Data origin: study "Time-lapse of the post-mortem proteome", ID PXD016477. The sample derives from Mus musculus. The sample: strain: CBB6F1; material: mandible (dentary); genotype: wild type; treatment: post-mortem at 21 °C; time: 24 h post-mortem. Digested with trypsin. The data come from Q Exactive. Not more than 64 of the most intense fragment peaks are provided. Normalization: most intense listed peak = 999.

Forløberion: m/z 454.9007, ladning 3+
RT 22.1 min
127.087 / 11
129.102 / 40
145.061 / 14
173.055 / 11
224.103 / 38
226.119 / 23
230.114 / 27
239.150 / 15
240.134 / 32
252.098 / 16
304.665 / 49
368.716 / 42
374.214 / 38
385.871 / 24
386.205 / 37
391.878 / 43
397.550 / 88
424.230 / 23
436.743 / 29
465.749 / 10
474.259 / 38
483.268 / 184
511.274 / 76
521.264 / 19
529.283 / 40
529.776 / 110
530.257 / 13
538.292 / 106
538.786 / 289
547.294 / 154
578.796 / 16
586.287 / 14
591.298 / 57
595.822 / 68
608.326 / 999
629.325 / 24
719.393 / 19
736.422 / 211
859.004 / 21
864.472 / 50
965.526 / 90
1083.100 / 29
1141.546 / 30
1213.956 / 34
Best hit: DGPQTQKPHRAQ
Assignment confidence: 0.99
Chemical formula: C56H91N21O19
Calculated monoisotopic mass: 1361.6800 Da
Matched intensity: 81%
Backbone bonds with an ion: 8 of 11
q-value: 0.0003
Observed mass: 1361.680 Da
Peptide ends: one end was not made by the enzyme
Assignments:
127.087 / 11 = n/a
129.102 / 40 = n/a
145.061 / 14 = a_2
173.055 / 11 = b_2
224.103 / 38 = n/a
226.119 / 23 = internal PQ
230.114 / 27 = internal QT
239.150 / 15 = n/a
240.134 / 32 = n/a
252.098 / 16 = b_3-H2O
304.665 / 49 = y_5++
368.716 / 42 = y_6++
374.214 / 38 = y_3
385.871 / 24 = n/a
386.205 / 37 = n/a
391.878 / 43 = n/a
397.550 / 88 = y_10+++
424.230 / 23 = y_7-NH3++
436.743 / 29 = n/a
465.749 / 10 = n/a
474.259 / 38 = y_8-H2O++
483.268 / 184 = y_8++
511.274 / 76 = y_4
521.264 / 19 = n/a
529.283 / 40 = n/a
529.776 / 110 = n/a
530.257 / 13 = n/a
538.292 / 106 = y_9-H2O++
538.786 / 289 = y_9-NH3++
547.294 / 154 = y_9++
578.796 / 16 = n/a
586.287 / 14 = n/a
591.298 / 57 = y_5-NH3
595.822 / 68 = y_10++
608.326 / 999 = y_5
629.325 / 24 = n/a
719.393 / 19 = y_6-NH3
736.422 / 211 = y_6
859.004 / 21 = n/a
864.472 / 50 = y_7
965.526 / 90 = y_8
1083.100 / 29 = n/a
1141.546 / 30 = n/a
1213.956 / 34 = n/a